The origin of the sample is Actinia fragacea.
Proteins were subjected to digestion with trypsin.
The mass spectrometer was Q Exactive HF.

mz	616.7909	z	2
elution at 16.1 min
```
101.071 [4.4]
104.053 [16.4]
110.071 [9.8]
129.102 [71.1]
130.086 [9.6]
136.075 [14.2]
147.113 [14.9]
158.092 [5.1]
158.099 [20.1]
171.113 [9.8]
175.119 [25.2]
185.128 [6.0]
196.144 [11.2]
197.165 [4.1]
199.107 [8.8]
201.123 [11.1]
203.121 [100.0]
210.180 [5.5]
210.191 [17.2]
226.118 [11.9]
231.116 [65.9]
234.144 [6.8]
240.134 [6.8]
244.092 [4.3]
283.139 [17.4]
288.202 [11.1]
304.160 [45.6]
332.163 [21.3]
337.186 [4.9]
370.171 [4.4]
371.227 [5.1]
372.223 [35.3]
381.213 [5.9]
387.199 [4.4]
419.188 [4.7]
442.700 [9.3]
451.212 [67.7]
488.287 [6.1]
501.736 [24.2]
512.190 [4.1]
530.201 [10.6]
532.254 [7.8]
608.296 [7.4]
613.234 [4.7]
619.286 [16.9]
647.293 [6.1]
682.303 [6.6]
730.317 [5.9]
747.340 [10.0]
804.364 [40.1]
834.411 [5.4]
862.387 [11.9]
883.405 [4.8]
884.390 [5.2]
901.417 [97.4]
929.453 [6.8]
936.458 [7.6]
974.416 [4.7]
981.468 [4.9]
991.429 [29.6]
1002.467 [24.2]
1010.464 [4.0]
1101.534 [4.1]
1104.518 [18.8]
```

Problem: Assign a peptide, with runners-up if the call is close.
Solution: MVTPGQSC[Carbamidomethyl]PQK
Reliability: confident, 99%

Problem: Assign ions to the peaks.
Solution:
203.121	a(2)
901.417	y(8)
129.102	y(1)-H2O
451.212	y(8)++
231.116	b(2)
804.364	y(7)
372.223	y(3)
501.736	y(9)++
1002.467	y(9)
332.163	b(3)
283.139	internal PGQ
619.286	y(5)
104.053	imm(M)
147.113	y(1)
226.118	internal PQ
201.123	internal VT
530.201	internal PGQSC[Carbamidomethyl]
747.340	y(6)
171.113	internal TP-CO
130.086	y(1)-NH3
442.700	y(8)-NH3++
199.107	internal TP
532.254	y(4)
730.317	y(6)-NH3
884.390	y(8)-NH3
883.405	y(8)-H2O
101.071	imm(Q)
370.171	internal PGQS
1101.534	y(10)

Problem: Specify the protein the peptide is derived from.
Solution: Fructose-bisphosphate aldolase (LOC116288771, A0A6P8H7K2, Actinia tenebrosa), residues 230 to 240.

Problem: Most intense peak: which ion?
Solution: m/z 203.121 corresponds to a(2), i.e. the first 2 residues (MV), charge 1+, minus CO.

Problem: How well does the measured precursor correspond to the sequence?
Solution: Error in ppm: -1.4 (calculated m/z 616.7917).

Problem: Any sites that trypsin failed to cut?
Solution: None were missed.